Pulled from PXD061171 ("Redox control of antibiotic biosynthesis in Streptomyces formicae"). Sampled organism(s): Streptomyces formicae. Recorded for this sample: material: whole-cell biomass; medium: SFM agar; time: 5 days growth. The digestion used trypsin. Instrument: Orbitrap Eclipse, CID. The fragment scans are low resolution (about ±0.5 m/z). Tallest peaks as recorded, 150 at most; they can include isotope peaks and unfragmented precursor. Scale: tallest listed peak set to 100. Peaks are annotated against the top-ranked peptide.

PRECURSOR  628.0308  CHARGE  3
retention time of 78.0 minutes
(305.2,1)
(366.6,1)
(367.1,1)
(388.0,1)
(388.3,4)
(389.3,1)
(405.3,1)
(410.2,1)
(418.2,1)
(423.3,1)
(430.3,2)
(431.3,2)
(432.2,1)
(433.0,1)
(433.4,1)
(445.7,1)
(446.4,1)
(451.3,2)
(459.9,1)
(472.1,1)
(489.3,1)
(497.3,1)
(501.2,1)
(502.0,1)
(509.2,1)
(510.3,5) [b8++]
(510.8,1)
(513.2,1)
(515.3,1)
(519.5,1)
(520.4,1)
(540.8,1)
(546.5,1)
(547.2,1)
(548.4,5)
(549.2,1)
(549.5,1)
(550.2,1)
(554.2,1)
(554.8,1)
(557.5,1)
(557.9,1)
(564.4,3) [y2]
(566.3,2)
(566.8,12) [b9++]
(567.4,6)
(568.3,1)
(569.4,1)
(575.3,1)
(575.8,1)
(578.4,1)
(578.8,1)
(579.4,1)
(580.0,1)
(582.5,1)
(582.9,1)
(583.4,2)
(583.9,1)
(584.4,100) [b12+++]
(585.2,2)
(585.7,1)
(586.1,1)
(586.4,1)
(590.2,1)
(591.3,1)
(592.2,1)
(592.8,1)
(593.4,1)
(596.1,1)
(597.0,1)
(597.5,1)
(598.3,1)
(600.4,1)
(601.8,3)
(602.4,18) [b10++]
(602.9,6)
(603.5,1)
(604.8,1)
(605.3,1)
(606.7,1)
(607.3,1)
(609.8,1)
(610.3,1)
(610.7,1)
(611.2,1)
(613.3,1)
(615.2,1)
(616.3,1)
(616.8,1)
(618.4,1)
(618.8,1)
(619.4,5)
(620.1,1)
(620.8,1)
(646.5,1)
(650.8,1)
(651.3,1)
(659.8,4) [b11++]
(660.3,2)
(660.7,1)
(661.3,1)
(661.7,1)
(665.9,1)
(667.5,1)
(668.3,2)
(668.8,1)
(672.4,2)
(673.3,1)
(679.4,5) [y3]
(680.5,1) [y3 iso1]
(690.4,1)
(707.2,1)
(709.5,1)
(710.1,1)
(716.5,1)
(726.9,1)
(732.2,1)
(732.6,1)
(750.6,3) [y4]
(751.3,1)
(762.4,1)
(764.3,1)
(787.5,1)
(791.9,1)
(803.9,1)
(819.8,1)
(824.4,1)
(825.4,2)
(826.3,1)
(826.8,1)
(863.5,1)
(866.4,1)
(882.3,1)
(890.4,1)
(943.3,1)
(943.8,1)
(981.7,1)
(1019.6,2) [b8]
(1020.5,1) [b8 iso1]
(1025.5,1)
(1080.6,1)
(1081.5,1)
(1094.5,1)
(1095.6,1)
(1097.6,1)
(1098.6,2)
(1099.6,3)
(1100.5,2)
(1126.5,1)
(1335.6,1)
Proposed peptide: (+304.21)-IAESGGAELADK(+304.21)L
Match probability: 0.90
Other possibilities: -
PTMs: a TMTpro tag on the N-terminus and a TMTpro tag on K12
Calculated monoisotopic mass: 1881.0704 Da
Backbone bonds with an ion: 5 of 12
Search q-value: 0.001
Termini: one end was not made by the enzyme